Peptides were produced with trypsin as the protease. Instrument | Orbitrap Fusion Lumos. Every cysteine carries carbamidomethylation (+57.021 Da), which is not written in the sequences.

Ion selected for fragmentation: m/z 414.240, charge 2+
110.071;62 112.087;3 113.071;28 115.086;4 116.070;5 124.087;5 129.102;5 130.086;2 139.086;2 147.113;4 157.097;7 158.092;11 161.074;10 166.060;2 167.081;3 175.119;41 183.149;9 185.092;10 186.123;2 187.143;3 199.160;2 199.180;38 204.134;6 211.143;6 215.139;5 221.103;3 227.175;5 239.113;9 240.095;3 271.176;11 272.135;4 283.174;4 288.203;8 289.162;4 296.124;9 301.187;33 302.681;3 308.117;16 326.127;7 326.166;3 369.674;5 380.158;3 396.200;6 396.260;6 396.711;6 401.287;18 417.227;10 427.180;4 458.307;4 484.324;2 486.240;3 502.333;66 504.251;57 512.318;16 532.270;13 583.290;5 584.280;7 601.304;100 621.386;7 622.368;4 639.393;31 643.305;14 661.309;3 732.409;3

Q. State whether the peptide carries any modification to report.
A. No modification to report.

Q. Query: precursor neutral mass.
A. The expression (m/z − 1.00728) × 2 evaluates to 826.465 Da.

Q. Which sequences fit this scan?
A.
1) LLPSQNR | 0.98

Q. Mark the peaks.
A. 112.087 = imm. R-NH3, 158.092 = y1-NH3, 175.119 = y1, 199.180 = a2, 227.175 = b2, 272.135 = y2-NH3, 289.162 = y2, 486.240 = y4-H2O, 504.251 = y4, 583.290 = y5-H2O, 584.280 = y5-NH3, 601.304 = y5